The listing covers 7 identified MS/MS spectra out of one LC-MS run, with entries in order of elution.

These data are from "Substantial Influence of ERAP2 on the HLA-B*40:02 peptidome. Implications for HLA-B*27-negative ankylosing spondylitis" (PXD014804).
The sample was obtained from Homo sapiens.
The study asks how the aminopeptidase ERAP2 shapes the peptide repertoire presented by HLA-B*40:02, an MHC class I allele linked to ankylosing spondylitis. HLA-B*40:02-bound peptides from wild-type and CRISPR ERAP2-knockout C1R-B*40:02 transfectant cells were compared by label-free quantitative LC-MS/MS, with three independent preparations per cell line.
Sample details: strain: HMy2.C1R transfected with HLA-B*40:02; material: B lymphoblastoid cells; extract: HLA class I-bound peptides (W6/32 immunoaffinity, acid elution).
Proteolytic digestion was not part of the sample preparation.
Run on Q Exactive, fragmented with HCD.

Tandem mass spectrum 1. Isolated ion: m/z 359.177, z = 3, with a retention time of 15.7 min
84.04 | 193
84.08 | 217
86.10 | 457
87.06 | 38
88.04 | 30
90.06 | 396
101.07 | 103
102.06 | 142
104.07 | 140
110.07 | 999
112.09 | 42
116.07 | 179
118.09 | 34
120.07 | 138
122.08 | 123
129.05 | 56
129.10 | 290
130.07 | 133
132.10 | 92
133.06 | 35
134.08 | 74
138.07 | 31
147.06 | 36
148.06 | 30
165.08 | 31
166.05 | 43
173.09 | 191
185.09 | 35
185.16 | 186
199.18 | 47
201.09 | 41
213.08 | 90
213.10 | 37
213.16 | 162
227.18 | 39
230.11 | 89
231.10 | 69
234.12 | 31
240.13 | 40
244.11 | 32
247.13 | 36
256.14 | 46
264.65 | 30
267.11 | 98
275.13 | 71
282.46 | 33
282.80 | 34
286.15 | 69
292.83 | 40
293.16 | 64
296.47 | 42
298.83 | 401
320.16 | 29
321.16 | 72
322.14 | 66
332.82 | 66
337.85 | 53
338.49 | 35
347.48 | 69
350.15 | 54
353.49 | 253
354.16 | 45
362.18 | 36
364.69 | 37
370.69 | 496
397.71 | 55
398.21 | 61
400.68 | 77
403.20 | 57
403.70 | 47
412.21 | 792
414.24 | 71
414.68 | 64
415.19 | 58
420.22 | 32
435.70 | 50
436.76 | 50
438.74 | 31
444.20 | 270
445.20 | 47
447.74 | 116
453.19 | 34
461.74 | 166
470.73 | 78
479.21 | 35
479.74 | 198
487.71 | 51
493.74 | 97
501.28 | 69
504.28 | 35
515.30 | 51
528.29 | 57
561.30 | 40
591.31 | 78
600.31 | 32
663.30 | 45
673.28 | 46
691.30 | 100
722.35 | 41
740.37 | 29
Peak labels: [(90.06, "y1 +A"), (286.15, "b2 +RE"), (414.24, "b3 +K"), (528.29, "b4 +N"), (264.65, "b4++"), (740.37, "b6 +PD"), (370.69, "b6++"), (444.20, "b7++ +M[Oxidation]"), (493.74, "b8++ +V"), (256.14, "b4-NH3++"), (722.35, "b6-H2O"), (362.18, "b6-NH3++"), (435.70, "b7-NH3++"), (337.85, "p-CH4SO+++"), (84.04, "imm(E-H2O)"), (84.08, "imm(K-NH3)"), (87.06, "imm(N)"), (88.04, "imm(D)"), (102.06, "imm(E)"), (112.09, "imm(R-NH3)")]
Peptide candidates:
1) REKNPDM[Oxidation]VA 0.99
Molecular formula: C43H74N14O16S | Explained intensity: 23% | Residues whose order the peaks leave open: R1-E2, P5-D6

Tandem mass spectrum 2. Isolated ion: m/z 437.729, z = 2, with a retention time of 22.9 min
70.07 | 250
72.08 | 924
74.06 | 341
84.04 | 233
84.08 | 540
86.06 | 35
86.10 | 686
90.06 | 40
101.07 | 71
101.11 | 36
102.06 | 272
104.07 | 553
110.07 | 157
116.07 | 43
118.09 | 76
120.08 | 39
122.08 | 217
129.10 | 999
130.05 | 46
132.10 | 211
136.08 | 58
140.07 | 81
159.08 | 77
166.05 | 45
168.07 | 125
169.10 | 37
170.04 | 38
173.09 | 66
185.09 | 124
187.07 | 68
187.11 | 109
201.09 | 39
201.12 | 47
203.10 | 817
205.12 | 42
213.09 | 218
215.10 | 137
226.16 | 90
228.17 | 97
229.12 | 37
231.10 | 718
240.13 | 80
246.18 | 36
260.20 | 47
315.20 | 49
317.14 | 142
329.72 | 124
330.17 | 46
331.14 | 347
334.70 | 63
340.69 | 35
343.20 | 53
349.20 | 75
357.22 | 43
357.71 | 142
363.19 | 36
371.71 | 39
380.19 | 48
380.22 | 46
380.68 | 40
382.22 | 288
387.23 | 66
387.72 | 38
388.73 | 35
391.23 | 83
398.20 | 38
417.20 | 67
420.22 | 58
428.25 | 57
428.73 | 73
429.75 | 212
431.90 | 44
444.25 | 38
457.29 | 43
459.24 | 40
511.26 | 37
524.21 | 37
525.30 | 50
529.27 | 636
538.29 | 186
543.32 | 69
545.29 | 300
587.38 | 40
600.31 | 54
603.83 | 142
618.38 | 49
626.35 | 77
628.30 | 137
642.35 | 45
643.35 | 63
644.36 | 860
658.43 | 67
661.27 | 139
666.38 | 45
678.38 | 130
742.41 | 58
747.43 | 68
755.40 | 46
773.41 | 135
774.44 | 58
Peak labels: [(90.06, "y1 +A"), (444.25, "y5"), (545.29, "y6 +T"), (644.36, "y7 +V"), (231.10, "b2 +TE"), (330.17, "b3 +V"), (626.35, "y7-H2O"), (755.40, "y8-H2O"), (213.09, "b2-H2O"), (74.06, "a1"), (203.10, "a2"), (70.07, "imm(P)"), (72.08, "imm(V)"), (84.04, "imm(E-H2O)"), (102.06, "imm(E)")]
Peptide candidates:
1) TEVTPVTGA 0.90
Molecular formula: C37H63N9O15 | Explained intensity: 34% | Residues whose order the peaks leave open: T1-E2, P5-G8

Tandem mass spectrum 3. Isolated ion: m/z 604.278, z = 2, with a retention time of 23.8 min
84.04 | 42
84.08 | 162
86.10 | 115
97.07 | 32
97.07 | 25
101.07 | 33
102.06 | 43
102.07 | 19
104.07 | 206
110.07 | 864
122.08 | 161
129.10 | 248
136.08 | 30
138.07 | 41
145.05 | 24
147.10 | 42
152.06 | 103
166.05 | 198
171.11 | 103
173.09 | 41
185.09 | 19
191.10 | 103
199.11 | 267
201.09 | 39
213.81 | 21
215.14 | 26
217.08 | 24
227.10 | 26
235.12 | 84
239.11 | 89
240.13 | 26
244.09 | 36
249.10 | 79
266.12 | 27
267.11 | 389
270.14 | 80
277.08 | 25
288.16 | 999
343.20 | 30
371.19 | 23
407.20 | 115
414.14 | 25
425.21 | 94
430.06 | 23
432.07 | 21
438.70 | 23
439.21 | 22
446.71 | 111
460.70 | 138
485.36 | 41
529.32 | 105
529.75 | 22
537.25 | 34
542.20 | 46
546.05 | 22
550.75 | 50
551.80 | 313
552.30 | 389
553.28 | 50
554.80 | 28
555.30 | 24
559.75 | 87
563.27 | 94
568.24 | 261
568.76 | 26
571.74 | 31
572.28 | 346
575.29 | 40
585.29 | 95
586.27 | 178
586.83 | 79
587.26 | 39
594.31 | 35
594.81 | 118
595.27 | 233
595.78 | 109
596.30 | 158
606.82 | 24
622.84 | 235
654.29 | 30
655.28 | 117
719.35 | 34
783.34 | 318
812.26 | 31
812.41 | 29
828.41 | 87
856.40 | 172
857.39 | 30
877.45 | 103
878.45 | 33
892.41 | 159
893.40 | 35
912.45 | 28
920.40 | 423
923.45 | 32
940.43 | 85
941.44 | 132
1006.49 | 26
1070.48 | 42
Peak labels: [(191.10, "y2 +TA"), (288.16, "y3 +P"), (425.21, "y4 +H"), (941.44, "y8"), (1070.48, "y9 +E"), (267.11, "b2 +HE"), (414.14, "b3 +M[Oxidation]"), (542.20, "b4 +Q"), (655.28, "b5 +I"), (783.34, "b6 +Q"), (920.40, "b7 +H"), (460.70, "b7++"), (559.75, "b9++ +PT"), (173.09, "y2-H2O"), (270.14, "y3-H2O"), (407.20, "y4-H2O"), (877.45, "y8-CH4SO"), (1006.49, "y9-CH4SO"), (249.10, "b2-H2O"), (719.35, "b6-CH4SO"), (856.40, "b7-CH4SO"), (550.75, "b9-H2O++"), (239.11, "a2"), (892.41, "a7"), (595.27, "p-H2O++"), (171.11, "int(PT-CO)"), (199.11, "int(PT)"), (235.12, "int(HP)"), (266.12, "int(QH)"), (277.08, "int(EM[Oxidation])"), (84.04, "imm(E-H2O)"), (86.10, "imm(L/I)"), (101.07, "imm(Q)"), (102.06, "imm(E)"), (110.07, "imm(H)")]
Peptide candidates:
1) HEM[Oxidation]QIQHPTA 0.99
Molecular formula: C50H78N16O17S | Explained intensity: 53% | Residues whose order the peaks leave open: none

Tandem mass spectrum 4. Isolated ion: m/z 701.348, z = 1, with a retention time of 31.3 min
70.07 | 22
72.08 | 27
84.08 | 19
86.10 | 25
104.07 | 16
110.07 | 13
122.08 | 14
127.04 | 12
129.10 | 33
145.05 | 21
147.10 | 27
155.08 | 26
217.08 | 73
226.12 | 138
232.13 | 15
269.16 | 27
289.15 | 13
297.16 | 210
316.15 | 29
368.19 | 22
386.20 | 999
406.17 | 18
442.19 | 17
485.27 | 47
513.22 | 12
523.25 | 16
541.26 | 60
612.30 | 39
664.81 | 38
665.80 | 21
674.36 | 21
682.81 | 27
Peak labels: [(232.13, "y3 +AAA"), (289.15, "y4 +G"), (386.20, "y5 +P"), (485.27, "y6 +V"), (217.08, "b2 +SE"), (316.15, "b3 +V"), (541.26, "b6 +PGA"), (612.30, "b7 +A"), (523.25, "b6-H2O"), (155.08, "int(PG)"), (226.12, "int(PGA)"), (297.16, "int(PGAA)"), (70.07, "imm(P)"), (72.08, "imm(V)")]
Peptide candidates:
1) SEVPGAAA 0.99
Molecular formula: C29H48N8O12 | Explained intensity: 82% | Residues whose order the peaks leave open: S1-E2

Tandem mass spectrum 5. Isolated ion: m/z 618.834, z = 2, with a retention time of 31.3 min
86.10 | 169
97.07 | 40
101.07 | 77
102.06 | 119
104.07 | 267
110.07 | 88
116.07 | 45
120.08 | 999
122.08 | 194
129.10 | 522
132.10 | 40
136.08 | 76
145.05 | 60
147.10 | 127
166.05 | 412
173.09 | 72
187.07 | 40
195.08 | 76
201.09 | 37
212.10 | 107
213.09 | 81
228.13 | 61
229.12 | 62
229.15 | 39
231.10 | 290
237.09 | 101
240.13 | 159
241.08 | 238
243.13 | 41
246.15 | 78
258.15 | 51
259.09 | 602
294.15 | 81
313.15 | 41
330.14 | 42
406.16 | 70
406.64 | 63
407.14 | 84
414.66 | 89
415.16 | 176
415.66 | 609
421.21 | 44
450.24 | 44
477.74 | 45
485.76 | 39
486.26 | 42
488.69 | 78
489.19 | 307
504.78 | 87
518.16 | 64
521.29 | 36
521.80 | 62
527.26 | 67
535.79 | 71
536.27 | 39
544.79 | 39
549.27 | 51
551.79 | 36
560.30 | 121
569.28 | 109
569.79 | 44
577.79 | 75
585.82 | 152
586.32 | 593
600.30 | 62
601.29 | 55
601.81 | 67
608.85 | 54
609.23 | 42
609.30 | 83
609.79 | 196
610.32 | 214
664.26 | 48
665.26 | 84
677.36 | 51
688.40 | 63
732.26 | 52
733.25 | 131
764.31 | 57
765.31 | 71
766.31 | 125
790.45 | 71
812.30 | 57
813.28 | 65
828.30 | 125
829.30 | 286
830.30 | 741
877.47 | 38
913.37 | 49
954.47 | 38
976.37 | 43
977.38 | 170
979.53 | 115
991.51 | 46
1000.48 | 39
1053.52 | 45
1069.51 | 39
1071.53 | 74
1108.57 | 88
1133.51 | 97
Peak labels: [(246.15, "y2 +QV"), (560.30, "y5 +ISN"), (688.40, "y6 +K"), (979.53, "y8 +YQ"), (1108.57, "y9 +E"), (258.15, "b2 +KE"), (421.21, "b3 +Y"), (549.27, "b4 +Q"), (677.36, "b5 +K"), (790.45, "b6 +I"), (877.47, "b7 +S"), (991.51, "b8 +N"), (228.13, "y2-H2O"), (229.12, "y2-NH3"), (240.13, "b2-H2O"), (551.79, "b9-NH3++"), (610.32, "p-NH3++"), (86.10, "imm(L/I)"), (101.07, "imm(Q)"), (102.06, "imm(E)"), (136.08, "imm(Y)")]
Peptide candidates:
1) KEYQKISNQV 0.90
Molecular formula: C54H89N15O18 | Explained intensity: 14% | Residues whose order the peaks leave open: Q9-V10

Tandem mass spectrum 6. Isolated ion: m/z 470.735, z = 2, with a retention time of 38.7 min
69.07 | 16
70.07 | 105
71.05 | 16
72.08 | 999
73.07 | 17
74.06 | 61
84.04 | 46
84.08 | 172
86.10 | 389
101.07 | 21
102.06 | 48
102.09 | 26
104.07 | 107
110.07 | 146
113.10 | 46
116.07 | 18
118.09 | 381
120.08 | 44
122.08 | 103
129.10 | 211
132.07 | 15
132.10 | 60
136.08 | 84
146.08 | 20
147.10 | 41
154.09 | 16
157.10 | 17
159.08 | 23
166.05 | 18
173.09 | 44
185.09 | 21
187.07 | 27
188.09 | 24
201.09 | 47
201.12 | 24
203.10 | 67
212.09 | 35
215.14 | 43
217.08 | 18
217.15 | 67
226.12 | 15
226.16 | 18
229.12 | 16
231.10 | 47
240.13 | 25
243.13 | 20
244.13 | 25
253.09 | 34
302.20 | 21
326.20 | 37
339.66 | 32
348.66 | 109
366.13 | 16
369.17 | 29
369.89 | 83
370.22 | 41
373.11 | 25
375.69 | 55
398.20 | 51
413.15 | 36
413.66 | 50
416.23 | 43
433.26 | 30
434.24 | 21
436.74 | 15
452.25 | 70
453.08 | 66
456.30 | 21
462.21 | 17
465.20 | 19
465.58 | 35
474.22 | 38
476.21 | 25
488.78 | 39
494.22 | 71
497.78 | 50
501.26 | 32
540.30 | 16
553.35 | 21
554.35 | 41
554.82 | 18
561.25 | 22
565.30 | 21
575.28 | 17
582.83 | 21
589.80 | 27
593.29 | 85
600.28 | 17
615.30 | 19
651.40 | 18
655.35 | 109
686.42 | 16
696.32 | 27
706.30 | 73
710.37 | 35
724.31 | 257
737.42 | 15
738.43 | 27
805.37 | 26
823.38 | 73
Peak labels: [(118.09, "y1 +V"), (217.15, "y2 +V"), (710.37, "y6"), (231.10, "b2 +TE"), (474.22, "b4 +KD"), (561.25, "b5 +S"), (724.31, "b6 +Y"), (823.38, "b7 +V"), (706.30, "b6-H2O"), (805.37, "b7-H2O"), (74.06, "a1"), (203.10, "a2"), (696.32, "a6"), (465.20, "int(DSYV)"), (494.22, "int(KDSY)"), (72.08, "imm(V)"), (84.04, "imm(E-H2O)"), (84.08, "imm(K-NH3)"), (102.06, "imm(E)"), (136.08, "imm(Y)")]
Peptide candidates:
1) TEKDSYVV 0.99
Molecular formula: C41H65N9O16 | Explained intensity: 43% | Residues whose order the peaks leave open: T1-E2, K3-D4

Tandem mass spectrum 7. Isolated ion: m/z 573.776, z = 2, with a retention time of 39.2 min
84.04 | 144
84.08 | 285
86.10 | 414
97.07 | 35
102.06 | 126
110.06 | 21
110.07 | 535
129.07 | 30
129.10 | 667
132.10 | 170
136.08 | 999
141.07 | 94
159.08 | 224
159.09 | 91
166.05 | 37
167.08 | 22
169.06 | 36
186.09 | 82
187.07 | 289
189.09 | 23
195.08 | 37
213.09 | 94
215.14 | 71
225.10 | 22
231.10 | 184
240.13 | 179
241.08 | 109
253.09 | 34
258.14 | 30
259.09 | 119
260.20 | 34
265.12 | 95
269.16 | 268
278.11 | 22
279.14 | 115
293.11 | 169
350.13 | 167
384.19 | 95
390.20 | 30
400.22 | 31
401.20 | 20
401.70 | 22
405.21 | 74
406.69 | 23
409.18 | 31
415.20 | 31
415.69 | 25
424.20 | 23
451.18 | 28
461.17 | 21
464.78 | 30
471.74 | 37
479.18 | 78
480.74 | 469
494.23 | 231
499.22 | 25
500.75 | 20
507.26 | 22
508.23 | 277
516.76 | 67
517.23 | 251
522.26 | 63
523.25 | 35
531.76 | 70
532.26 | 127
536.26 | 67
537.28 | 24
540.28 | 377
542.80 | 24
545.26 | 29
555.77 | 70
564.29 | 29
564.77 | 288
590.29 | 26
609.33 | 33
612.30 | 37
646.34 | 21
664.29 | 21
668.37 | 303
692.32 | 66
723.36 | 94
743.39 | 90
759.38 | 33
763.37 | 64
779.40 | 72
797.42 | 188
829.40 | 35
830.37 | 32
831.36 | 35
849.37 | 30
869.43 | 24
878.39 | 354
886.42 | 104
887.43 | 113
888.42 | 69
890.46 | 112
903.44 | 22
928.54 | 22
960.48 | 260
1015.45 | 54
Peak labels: [(132.10, "y1 +L"), (269.16, "y2 +H"), (384.19, "y3 +D"), (540.28, "y5 +GV"), (668.37, "y6 +K"), (797.42, "y7 +E"), (960.48, "y8 +Y"), (480.74, "y8++"), (545.26, "y9++ +E"), (187.07, "b2 +GE"), (350.13, "b3 +Y"), (479.18, "b4 +E"), (664.29, "b6 +KG"), (763.37, "b7 +V"), (878.39, "b8 +D"), (1015.45, "b9 +H"), (508.23, "b9++"), (522.26, "y5-H2O"), (779.40, "y7-H2O"), (390.20, "y7-H2O++"), (471.74, "y8-H2O++"), (536.26, "y9-H2O++"), (169.06, "b2-H2O"), (461.17, "b4-H2O"), (499.22, "b9-H2O++"), (159.08, "a2"), (451.18, "a4"), (564.77, "p-H2O++"), (225.10, "int(DH-CO)"), (240.13, "int(EK-H2O)"), (253.09, "int(DH)"), (258.14, "int(EK)"), (265.12, "int(EY-CO)"), (293.11, "int(EY)"), (400.22, "int(KGVD)"), (409.18, "int(GVDH)"), (84.04, "imm(E-H2O)"), (84.08, "imm(K-NH3)"), (86.10, "imm(L/I)"), (102.06, "imm(E)"), (110.07, "imm(H)"), (136.08, "imm(Y)")]
Peptide candidates:
1) GEYEKGVDHL 0.99
Molecular formula: C50H75N13O18 | Explained intensity: 64% | Residues whose order the peaks leave open: none